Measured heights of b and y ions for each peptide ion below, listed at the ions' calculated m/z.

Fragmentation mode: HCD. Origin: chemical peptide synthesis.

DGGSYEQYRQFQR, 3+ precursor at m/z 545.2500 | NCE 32
173.056 27 b2
175.119 9 y1
230.077 16 b3
303.178 1 y2
317.109 3 b4
367.706 3 y5²⁺
449.238 10 y6²⁺
450.246 4 y3
513.267 34 y7²⁺
577.789 91 y8²⁺
659.320 100 y9²⁺
702.836 69 y10²⁺
731.347 86 y11²⁺
759.858 21 y12²⁺

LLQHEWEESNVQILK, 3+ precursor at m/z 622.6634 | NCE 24
147.113 35 y1
227.175 41 b2
260.197 35 y2
300.708 3 y5²⁺
355.234 5 b3
357.729 5 y6²⁺
373.281 22 y3
401.245 6 y7²⁺
404.211 20 b6²⁺
465.766 7 y8²⁺
468.732 45 b7²⁺
492.293 5 b4
501.340 55 y4
530.288 3 y9²⁺
533.254 49 b8²⁺
576.770 13 b9²⁺
600.408 43 y5
621.336 19 b5
623.327 74 y10²⁺
633.791 20 b10²⁺
683.325 20 b11²⁺
714.451 49 y6
747.355 16 b12²⁺
756.378 10 y12²⁺
801.483 100 y7
803.897 26 b13²⁺
807.415 41 b6
820.407 49 y13²⁺
860.439 5 b14²⁺
876.949 32 y14²⁺
930.525 62 y8
936.457 47 b7
1059.568 13 y9
1065.500 23 b8
1152.532 6 b9
1245.647 4 y10
1266.575 7 b10
1365.643 3 b11
1374.690 3 y11

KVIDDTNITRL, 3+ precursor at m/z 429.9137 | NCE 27
132.102 5 y1
228.171 5 b2
251.671 5 y4²⁺
286.158 1 b5²⁺
288.203 15 y2
336.682 1 b6²⁺
341.255 16 b3
389.251 100 y3
456.282 15 b4
502.335 48 y4
571.309 39 b5
616.378 30 y5
672.356 14 b6
786.399 26 b7

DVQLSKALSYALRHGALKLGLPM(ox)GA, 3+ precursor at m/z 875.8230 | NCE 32
215.103 22 b2
294.112 8 y3
343.161 66 b3
391.165 100 y4
456.245 17 b4
504.249 3 y5
543.277 8 b5
674.354 5 y7
723.409 5 b13²⁺
725.422 3 y14²⁺
742.409 10 b7
802.449 5 y8
842.472 6 y16²⁺
855.493 6 b8
855.968 5 b16²⁺
885.988 9 y17²⁺
912.510 6 b17²⁺
942.525 14 b9
942.530 14 y18²⁺
976.557 8 b18²⁺
978.048 18 y19²⁺
1033.099 4 b19²⁺
1042.096 13 y20²⁺
1061.610 14 b20²⁺
1085.612 29 y21²⁺
1118.152 40 b21²⁺
1142.154 14 y22²⁺
1206.183 3 y23²⁺

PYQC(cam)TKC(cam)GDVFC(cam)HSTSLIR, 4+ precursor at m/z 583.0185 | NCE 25
175.119 28 y1
261.123 14 b2
288.203 9 y2
389.182 12 b3
407.233 13 y7²⁺
551.892 22 b13³⁺
555.721 13 b9²⁺
560.782 18 y9²⁺
580.902 33 b14³⁺
589.367 20 y5
610.316 18 y10²⁺
647.631 23 y16³⁺
676.399 34 y6
678.789 14 b11²⁺
690.317 60 y17³⁺
696.340 24 y12²⁺
744.671 100 y18³⁺
776.356 43 y13²⁺
778.355 9 b6
813.458 11 y7